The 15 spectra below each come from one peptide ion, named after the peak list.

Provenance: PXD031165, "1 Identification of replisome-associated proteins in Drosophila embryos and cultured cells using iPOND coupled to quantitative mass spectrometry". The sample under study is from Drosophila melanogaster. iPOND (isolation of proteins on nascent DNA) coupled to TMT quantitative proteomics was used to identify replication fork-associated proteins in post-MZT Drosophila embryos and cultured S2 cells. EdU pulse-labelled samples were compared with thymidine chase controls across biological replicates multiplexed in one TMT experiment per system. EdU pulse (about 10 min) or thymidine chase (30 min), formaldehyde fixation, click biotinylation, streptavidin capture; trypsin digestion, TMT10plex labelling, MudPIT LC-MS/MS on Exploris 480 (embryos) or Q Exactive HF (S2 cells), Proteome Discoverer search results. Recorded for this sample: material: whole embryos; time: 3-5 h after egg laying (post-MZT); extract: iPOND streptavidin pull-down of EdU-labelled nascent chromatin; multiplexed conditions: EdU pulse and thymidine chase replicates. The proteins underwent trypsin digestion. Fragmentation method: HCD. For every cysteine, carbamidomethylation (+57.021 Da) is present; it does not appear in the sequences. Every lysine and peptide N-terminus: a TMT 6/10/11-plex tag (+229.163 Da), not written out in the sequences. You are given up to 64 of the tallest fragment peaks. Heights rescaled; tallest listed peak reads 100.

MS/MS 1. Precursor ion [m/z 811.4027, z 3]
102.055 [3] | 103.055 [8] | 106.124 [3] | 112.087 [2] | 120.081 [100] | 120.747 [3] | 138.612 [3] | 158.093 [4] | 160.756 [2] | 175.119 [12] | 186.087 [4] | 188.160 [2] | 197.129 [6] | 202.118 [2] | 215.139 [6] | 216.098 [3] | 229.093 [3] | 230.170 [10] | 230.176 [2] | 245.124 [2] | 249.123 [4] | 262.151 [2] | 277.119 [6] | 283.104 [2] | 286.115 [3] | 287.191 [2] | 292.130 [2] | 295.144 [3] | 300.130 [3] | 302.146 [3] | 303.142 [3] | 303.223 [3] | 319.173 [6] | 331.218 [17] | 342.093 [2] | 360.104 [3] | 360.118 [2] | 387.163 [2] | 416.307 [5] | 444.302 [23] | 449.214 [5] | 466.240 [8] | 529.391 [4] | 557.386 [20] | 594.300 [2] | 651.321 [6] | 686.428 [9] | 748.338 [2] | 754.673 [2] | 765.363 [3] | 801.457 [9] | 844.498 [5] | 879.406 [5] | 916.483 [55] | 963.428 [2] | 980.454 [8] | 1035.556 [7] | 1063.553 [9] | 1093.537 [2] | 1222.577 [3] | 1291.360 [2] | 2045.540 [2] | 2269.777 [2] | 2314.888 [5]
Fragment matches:
mz,ion
102.06,imm. E
112.09,imm. R-NH3
120.08,imm. F
158.09,y(1)-NH3
175.12,y(1)
186.09,int(GQ)
197.13,int(IT-H2O)
215.14,int(IT)
216.10,int(TN)
229.09,int(NN)
230.17,cleaved tag
245.12,y(2)-NH3
249.12,int(FE-CO)
262.15,y(2)
277.12,int(FE)
286.12,int(NNG)
292.13,int(FGS)
295.14,int(FF)
300.13,int(NGQ)
302.15,y(3)-NH3
303.22,a(1)
319.17,y(3)
331.22,b(1)
342.09,int(EDD-H2O)
360.10,int(EDD)
387.16,int(TNNG)
416.31,a(2)
444.30,b(2)
449.21,y(4)-NH3
466.24,y(4)
529.39,a(3)
557.39,b(3)
594.30,y(5)
651.32,y(6)
686.43,b(4)
748.34,y(7)-NH3
765.36,y(7)
801.46,b(5)
879.41,y(8)
916.48,b(6)
963.43,y(9)-NH3
980.45,y(9)
1035.56,a(7)
1063.55,b(7)
1093.54,y(10)
1222.58,y(11)
Possible identities: {"TLLEDDFFEITNNGQFGSR": "very strong, 99%"}

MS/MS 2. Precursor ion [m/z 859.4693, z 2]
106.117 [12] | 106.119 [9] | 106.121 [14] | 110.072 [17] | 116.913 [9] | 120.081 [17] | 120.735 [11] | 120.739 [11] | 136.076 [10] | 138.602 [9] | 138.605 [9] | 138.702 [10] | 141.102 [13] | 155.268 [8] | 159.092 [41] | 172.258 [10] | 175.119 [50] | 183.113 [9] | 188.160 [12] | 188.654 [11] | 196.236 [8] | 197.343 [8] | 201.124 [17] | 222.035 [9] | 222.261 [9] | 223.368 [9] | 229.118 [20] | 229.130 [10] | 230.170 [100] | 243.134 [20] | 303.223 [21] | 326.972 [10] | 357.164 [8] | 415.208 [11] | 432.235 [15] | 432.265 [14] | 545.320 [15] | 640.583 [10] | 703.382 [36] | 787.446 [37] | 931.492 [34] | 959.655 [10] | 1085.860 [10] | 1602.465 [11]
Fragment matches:
mz,ion
159.09,imm. W
175.12,y(1)
229.13,y(2)-NH3
230.17,cleaved tag
303.22,a(1)
415.21,y(3)-NH3
432.24,y(3)
432.27,b(2)
545.32,y(4)
703.38,b(5)
787.45,y(6)
931.49,b(7)
Possible identities: {"TTVGDIDIELWAR": "very strong, 99%"}

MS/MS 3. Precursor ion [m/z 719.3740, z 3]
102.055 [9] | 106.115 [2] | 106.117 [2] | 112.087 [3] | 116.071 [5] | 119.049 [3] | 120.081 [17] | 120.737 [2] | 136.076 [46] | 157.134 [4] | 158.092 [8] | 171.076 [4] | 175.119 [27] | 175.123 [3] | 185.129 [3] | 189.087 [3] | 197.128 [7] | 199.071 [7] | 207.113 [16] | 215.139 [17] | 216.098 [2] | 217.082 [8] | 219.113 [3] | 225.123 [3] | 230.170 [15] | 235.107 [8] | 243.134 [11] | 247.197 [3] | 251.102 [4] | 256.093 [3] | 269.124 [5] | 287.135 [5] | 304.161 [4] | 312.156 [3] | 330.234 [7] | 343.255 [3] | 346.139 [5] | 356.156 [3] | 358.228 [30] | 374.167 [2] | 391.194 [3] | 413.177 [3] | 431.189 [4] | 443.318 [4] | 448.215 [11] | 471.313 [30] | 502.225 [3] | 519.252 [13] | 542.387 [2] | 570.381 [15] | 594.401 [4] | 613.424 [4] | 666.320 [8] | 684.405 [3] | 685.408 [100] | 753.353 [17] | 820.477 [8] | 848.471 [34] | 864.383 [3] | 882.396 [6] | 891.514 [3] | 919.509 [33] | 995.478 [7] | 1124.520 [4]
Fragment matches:
mz,ion
102.06,imm. E
112.09,imm. R-NH3
120.08,imm. F
136.08,imm. Y
157.13,int(AI-CO)
158.09,y(1)-NH3
175.12,y(1)
185.13,int(AI)
189.09,int(ES-CO)
199.07,int(ES-H2O)
207.11,int(YA-CO)
215.14,int(IE-CO)
216.10,y(4)-NH3++
217.08,int(ES)
219.11,int(FA)
225.12,int(IE-H2O)
230.17,cleaved tag
235.11,int(YA)
243.13,int(IE)
287.14,y(2)-NH3
304.16,y(2)
330.23,a(1)
358.23,b(1)
374.17,y(3)-NH3
391.19,y(3)
431.19,y(4)-NH3
443.32,a(2)
448.22,y(4)
471.31,b(2)
502.23,y(5)-NH3
519.25,y(5)
542.39,a(3)
570.38,b(3)
666.32,y(6)
685.41,b(4)
753.35,y(7)
820.48,a(5)
848.47,b(5)
864.38,y(8)-H2O
882.40,y(8)
891.51,a(6)
919.51,b(6)
995.48,y(9)
1124.52,y(10)
Possible identities: {"QLVDYAIELESFAGSER": "very strong, 99%"}

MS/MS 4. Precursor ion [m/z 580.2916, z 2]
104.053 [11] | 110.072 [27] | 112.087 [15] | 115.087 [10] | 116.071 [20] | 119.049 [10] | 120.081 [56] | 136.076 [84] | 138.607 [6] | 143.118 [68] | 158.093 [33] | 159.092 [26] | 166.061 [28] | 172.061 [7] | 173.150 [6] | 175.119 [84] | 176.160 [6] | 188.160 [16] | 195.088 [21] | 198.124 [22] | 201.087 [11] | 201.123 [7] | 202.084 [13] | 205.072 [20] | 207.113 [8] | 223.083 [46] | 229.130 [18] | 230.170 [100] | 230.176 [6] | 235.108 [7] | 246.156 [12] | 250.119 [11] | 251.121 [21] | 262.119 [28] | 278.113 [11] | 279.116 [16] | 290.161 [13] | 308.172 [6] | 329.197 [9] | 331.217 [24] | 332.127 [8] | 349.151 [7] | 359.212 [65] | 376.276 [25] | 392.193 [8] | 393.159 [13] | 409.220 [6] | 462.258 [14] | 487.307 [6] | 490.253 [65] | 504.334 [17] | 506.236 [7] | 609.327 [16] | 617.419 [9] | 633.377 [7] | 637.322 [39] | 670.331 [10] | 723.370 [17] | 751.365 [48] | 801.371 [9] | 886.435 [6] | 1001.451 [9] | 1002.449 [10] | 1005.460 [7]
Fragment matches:
mz,ion
104.05,imm. M
112.09,imm. R-NH3
120.08,imm. F
136.08,imm. Y
158.09,y(1)-NH3
175.12,y(1)
207.11,int(YA-CO)
229.13,y(2)-NH3
230.17,cleaved tag
235.11,int(YA)
246.16,y(2)
250.12,int(NY-CO)
251.12,int(MF-CO)
262.12,int(FN)
278.11,int(NY)
279.12,int(MF)
331.22,a(1)
349.15,int(NYA)
359.21,b(1)
392.19,y(3)-NH3
393.16,int(MFN)
409.22,y(3)
462.26,a(2)
490.25,b(2)
506.24,y(4)-NH3
609.33,a(3)
637.32,b(3)
670.33,y(5)
723.37,a(4)
751.37,b(4)
801.37,y(6)
Possible identities: {"EMFNYAR": "very strong, 99%"}

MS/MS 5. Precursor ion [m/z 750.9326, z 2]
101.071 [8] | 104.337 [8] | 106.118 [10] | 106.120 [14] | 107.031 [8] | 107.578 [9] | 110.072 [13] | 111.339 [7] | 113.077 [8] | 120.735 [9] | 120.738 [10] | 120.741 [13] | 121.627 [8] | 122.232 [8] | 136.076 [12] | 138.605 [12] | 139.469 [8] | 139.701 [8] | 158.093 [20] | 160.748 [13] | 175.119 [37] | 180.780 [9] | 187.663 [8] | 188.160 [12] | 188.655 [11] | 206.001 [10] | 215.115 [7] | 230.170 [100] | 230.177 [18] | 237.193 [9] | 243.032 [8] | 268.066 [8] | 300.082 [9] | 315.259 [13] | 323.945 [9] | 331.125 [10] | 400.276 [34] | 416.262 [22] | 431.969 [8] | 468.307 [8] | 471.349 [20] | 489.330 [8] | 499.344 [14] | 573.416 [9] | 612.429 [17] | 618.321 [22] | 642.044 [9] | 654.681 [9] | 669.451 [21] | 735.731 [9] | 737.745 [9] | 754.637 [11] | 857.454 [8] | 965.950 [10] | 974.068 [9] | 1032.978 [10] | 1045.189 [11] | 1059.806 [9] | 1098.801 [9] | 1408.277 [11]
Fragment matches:
mz,ion
101.07,imm. Q
158.09,y(1)-NH3
175.12,y(1)
230.17,cleaved tag
315.26,a(1)
331.13,int(SDQ)
400.28,b(2)
416.26,y(3)
471.35,a(3)
499.34,b(3)
612.43,b(4)
618.32,y(5)
669.45,b(5)
Possible identities: {"LGVLGVDSDQIR": "very strong, 99%"}

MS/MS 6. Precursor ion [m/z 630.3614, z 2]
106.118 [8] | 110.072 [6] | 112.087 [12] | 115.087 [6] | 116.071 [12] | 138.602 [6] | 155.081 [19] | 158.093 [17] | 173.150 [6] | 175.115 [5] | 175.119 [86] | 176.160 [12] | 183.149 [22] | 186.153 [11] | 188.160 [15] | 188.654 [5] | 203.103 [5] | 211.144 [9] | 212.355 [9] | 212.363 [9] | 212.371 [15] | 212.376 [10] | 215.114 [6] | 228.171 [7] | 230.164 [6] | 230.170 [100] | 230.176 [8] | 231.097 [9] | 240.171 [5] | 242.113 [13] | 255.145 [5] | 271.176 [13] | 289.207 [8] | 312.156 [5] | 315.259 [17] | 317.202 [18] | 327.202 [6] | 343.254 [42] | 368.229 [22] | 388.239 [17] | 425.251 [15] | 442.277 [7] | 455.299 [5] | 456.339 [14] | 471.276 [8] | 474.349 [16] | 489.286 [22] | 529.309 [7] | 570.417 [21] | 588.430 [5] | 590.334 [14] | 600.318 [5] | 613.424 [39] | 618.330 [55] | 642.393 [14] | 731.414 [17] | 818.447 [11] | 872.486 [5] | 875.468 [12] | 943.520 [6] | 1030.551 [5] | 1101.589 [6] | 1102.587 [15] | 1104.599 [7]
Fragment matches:
mz,ion
112.09,imm. R-NH3
158.09,y(1)-NH3
175.12,y(1)
230.17,cleaved tag
242.11,int(SGP)
271.18,y(2)-NH3
289.21,a(1)
317.20,b(1)
368.23,y(3)-NH3
388.24,b(2)
425.25,y(4)-NH3
442.28,y(4)
471.28,b(3)-H2O
489.29,b(3)
529.31,y(5)
590.33,a(4)
600.32,b(4)-H2O
618.33,b(4)
642.39,y(6)
731.41,b(5)
818.45,b(6)
872.49,y(8)
875.47,b(7)
943.52,y(9)
Possible identities: {"SATELSGPLR": "very strong, 99%"}

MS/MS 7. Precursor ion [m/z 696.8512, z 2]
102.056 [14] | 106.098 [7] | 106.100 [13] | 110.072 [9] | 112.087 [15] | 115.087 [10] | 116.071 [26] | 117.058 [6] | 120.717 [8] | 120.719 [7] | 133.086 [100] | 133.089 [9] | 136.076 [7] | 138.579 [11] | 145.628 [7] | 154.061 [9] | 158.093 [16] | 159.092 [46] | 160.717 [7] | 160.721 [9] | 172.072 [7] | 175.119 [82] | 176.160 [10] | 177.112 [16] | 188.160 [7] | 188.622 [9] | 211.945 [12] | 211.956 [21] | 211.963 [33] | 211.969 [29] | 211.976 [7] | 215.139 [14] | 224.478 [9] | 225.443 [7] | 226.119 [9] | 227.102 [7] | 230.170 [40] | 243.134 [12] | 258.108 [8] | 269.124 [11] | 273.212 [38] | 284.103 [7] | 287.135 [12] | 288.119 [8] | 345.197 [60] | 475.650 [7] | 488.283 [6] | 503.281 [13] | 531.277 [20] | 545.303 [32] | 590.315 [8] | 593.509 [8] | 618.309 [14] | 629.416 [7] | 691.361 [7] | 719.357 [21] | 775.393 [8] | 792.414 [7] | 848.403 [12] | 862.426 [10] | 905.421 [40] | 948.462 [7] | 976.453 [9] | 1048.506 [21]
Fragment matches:
mz,ion
102.06,imm. E
112.09,imm. R-NH3
158.09,y(1)-NH3
159.09,imm. W
175.12,y(1)
215.14,int(LE-CO)
230.17,cleaved tag
243.13,int(LE)
258.11,int(EGA)
287.14,y(2)-NH3
288.12,int(TEG)
345.20,b(1)
488.28,y(4)
503.28,a(2)
531.28,b(2)
545.30,y(5)
590.32,a(3)
618.31,b(3)
691.36,a(4)
719.36,b(4)
775.39,y(7)
848.40,b(5)
862.43,y(8)
905.42,b(6)
948.46,a(7)
976.45,b(7)
1048.51,y(9)
Possible identities: {"DWSTEGALER": "very strong, 99%"}

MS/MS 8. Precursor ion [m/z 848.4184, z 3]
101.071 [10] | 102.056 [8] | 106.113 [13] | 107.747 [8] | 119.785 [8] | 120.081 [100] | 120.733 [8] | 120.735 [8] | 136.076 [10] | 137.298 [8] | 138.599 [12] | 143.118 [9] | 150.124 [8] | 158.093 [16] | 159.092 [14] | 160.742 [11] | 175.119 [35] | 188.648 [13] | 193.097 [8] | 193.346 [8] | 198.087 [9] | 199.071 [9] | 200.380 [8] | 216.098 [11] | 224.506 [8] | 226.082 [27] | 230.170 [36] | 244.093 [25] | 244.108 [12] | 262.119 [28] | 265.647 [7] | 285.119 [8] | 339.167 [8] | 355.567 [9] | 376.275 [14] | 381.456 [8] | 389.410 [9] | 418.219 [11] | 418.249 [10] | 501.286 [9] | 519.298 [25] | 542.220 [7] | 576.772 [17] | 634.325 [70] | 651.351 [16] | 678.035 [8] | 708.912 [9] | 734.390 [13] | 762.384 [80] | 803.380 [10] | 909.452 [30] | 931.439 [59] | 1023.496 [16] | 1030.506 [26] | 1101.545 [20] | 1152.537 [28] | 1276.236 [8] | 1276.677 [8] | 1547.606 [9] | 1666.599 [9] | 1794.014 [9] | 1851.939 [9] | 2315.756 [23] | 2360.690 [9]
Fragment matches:
mz,ion
101.07,imm. Q
102.06,imm. E
120.08,imm. F
158.09,y(1)-NH3
159.09,imm. W
175.12,y(1)
198.09,int(GAS-H2O)
216.10,int(GAS)
230.17,cleaved tag
244.09,int(DQ)
244.11,int(GW)
262.12,int(FN)
418.22,y(3)
418.25,b(2)
501.29,b(3)-H2O
519.30,b(3)
634.33,b(4)
734.39,a(5)
762.38,b(5)
803.38,y(7)-CH4SO
909.45,b(6)
931.44,y(9)-CH4SO
1023.50,b(7)
1030.51,y(10)-CH4SO
1101.55,y(11)-CH4SO
1152.54,b(8)
Possible identities: {"TSTDQFNELLAVGASSM(+15.99)QGWR": "strong, 90%"}

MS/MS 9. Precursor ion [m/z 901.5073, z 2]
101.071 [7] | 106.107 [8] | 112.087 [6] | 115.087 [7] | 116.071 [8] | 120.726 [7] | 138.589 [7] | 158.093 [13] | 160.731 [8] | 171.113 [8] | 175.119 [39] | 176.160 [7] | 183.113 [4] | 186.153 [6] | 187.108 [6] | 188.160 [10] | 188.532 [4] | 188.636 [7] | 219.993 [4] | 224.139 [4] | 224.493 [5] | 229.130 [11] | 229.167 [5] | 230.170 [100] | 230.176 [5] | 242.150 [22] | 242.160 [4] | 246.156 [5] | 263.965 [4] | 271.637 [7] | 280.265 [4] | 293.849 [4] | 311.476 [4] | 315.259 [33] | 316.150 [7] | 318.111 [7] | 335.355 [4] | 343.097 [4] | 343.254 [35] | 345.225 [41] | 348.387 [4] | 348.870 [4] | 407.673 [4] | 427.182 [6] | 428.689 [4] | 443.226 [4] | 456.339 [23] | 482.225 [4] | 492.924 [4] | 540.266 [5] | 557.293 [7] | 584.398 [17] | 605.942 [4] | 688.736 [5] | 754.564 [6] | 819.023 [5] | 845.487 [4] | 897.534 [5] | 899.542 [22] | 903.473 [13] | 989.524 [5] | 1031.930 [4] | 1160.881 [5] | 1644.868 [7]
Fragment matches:
mz,ion
101.07,imm. Q
112.09,imm. R-NH3
158.09,y(1)-NH3
175.12,y(1)
229.13,y(2)-NH3
230.17,cleaved tag
246.16,y(2)
315.26,a(1)
316.15,int(LSD)
318.11,int(MAD)
343.25,b(1)
345.23,y(3)
443.23,y(4)-NH3
456.34,b(2)
584.40,b(3)
899.54,b(6)
903.47,y(8)
Possible identities: {"LLQLSDLQMADVAR": "very strong, 99%"}

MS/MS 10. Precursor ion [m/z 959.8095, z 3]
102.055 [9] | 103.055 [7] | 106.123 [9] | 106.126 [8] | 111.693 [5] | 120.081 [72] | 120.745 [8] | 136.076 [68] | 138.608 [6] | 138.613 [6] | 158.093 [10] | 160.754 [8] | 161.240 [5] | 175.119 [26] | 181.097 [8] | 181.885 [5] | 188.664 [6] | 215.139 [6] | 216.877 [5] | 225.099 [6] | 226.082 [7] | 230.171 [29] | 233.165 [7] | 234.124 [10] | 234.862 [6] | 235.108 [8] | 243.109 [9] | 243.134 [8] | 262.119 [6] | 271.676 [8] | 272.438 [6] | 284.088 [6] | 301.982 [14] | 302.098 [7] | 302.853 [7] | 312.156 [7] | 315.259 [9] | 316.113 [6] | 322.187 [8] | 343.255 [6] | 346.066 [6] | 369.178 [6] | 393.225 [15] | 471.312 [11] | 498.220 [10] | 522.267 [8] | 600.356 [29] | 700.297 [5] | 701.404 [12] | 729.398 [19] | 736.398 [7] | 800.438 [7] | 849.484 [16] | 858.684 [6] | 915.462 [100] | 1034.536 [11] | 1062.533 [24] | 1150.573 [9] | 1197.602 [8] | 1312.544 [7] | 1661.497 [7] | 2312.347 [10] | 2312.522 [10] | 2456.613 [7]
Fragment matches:
mz,ion
102.06,imm. E
120.08,imm. F
136.08,imm. Y
158.09,y(1)-NH3
175.12,y(1)
215.14,int(LT)
230.17,cleaved tag
234.12,int(NF-CO)
243.11,int(QN)
243.13,int(IE)
262.12,int(NF)
284.09,int(EGD-H2O)
302.10,int(EGD)
315.26,a(1)
316.11,int(EAD)
322.19,y(2)
343.26,b(1)
393.23,y(3)
471.31,b(2)
522.27,y(4)
600.36,b(3)
701.40,a(4)
729.40,b(4)
736.40,y(6)
800.44,b(5)
849.48,y(7)
915.46,b(6)
1034.54,a(7)
1062.53,b(7)
1150.57,y(10)
Possible identities: {"LQEEADFYQNFIEGDLTIEAFR": "very strong, 99%"}

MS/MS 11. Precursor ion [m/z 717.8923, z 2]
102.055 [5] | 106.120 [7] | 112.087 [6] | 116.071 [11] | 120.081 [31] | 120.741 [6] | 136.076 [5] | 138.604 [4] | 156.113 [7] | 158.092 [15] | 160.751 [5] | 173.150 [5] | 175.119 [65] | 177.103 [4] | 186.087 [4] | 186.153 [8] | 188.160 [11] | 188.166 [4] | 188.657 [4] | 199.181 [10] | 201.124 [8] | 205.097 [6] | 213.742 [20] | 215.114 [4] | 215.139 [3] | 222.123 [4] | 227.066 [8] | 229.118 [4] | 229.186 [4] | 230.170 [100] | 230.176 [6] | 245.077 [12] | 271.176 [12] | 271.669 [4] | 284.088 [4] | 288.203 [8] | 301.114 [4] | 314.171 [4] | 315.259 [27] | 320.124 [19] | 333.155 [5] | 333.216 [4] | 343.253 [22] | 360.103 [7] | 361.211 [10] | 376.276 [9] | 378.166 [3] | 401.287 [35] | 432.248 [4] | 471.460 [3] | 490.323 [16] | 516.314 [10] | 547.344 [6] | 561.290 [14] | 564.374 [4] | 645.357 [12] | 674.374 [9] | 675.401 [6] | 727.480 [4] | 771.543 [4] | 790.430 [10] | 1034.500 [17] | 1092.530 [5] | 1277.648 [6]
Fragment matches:
mz,ion
102.06,imm. E
112.09,imm. R-NH3
120.08,imm. F
158.09,y(1)-NH3
175.12,y(1)
177.10,int(FG-CO)
186.09,int(GQ)
201.12,int(DL-CO)
205.10,int(FG)
227.07,int(DE-H2O)
229.12,int(DL)
230.17,cleaved tag
245.08,int(DE)
271.18,y(2)-NH3
288.20,y(2)
301.11,int(GQD)
315.26,a(1)
333.16,int(FGQ)
343.25,b(1)
360.10,int(DED)
401.29,y(3)
490.32,b(2)
516.31,y(4)
547.34,b(3)
645.36,y(5)
675.40,b(4)
790.43,b(5)
1034.50,b(7)
1092.53,y(9)
Possible identities: {"LFGQDEDLLR": "very strong, 99%"}

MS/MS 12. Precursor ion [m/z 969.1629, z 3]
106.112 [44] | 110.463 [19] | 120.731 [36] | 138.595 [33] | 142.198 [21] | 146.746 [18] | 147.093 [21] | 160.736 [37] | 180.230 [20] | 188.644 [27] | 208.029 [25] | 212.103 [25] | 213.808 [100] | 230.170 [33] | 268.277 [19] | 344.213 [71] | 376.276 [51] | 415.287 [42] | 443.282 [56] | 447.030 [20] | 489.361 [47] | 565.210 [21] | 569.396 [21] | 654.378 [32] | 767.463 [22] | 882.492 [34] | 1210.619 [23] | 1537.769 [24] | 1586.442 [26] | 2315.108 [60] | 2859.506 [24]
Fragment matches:
mz,ion
188.64,y(1)++
230.17,cleaved tag
344.21,b(1)
376.28,y(1)
415.29,a(2)
443.28,b(2)
489.36,y(2)
654.38,b(4)
767.46,b(5)
882.49,b(6)
Possible identities: {"NVPNLDSNTDEEEQLSSSIDLK": "strong, 90%"}

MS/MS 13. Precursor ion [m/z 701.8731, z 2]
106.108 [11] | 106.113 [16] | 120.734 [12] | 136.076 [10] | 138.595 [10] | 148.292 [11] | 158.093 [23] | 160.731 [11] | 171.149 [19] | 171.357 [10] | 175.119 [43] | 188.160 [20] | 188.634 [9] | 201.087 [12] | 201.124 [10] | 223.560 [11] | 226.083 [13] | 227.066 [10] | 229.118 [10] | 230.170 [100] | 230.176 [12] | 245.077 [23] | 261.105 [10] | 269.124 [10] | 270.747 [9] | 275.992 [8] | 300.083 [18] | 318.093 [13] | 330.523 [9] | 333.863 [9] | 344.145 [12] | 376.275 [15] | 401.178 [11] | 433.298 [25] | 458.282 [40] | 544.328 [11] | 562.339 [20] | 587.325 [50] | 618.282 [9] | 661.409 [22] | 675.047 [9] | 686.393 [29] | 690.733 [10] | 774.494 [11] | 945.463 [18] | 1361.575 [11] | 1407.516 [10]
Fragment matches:
mz,ion
158.09,y(1)-NH3
175.12,y(1)
230.17,cleaved tag
344.15,int(DEV)
401.18,y(3)-NH3
458.28,b(2)
587.33,b(3)
618.28,y(5)
686.39,b(4)
945.46,y(8)
Possible identities: {"IDEVVAENER": "very strong, 98%"}

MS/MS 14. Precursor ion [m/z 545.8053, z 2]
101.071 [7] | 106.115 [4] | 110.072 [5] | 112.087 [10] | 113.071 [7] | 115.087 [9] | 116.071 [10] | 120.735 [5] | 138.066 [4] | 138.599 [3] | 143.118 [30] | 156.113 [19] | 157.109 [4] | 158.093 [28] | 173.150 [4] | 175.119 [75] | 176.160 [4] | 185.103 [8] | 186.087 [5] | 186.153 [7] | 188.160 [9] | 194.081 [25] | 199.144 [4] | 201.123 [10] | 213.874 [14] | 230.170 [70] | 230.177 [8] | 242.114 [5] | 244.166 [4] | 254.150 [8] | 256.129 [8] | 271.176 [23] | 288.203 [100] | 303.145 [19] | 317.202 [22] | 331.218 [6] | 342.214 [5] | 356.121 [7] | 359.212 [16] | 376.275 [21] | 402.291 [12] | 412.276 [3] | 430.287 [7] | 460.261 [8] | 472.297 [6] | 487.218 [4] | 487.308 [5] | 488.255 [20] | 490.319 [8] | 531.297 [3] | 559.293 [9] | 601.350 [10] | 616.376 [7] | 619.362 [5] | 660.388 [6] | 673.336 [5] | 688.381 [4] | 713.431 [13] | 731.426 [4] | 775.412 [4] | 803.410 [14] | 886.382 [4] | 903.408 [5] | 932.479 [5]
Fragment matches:
mz,ion
112.09,imm. R-NH3
157.11,y(1)-H2O
158.09,y(1)-NH3
175.12,y(1)
230.17,cleaved tag
271.18,y(2)-NH3
288.20,y(2)
317.20,b(1)
402.29,a(2)
412.28,b(2)-H2O
430.29,b(2)
487.31,b(3)
601.35,b(5)
660.39,a(6)
688.38,b(6)
775.41,a(7)
803.41,b(7)
Possible identities: {"SIGGGSDLR": "very strong, 99%"}

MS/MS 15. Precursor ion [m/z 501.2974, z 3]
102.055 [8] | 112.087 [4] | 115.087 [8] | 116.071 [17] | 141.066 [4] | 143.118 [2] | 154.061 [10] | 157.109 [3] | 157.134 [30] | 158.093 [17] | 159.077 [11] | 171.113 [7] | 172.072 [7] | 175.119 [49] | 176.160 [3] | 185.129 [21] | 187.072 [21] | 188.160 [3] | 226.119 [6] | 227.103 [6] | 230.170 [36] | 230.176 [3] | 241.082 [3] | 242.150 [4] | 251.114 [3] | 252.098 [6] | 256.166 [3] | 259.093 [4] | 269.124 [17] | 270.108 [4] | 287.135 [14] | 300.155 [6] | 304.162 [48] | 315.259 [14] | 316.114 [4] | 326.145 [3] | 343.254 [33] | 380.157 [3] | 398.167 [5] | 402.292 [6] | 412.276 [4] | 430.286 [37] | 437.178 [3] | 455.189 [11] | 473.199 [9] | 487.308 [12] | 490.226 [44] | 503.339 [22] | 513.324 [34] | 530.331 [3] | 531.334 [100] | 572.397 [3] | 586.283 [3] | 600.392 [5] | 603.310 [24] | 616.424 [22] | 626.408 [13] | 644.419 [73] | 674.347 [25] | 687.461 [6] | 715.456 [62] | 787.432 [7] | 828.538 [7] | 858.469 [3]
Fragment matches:
mz,ion
102.06,imm. E
112.09,imm. R-NH3
143.12,int(LG-CO)
157.11,y(1)-H2O
157.13,int(IA-CO)
158.09,y(1)-NH3
159.08,int(GE-CO)
171.11,int(LG)
175.12,y(1)
185.13,int(IA)
187.07,int(GE)
230.17,cleaved tag
241.08,int(EE-H2O)
242.15,int(ALG)
256.17,int(ALA)
259.09,int(EE)
287.14,y(2)-NH3
300.16,int(LGE)
304.16,y(2)
315.26,a(1)
316.11,int(GEE)
343.25,b(1)
402.29,a(2)
412.28,b(2)-H2O
430.29,b(2)
473.20,y(4)-NH3
490.23,y(4)
503.34,a(3)
513.32,b(3)-H2O
531.33,b(3)
586.28,y(5)-NH3
603.31,y(5)
616.42,a(4)
626.41,b(4)-H2O
644.42,b(4)
674.35,y(6)
687.46,a(5)
715.46,b(5)
787.43,y(7)
828.54,b(6)
858.47,y(8)
Possible identities: {"LSTIALALGEER": "very strong, 99%"}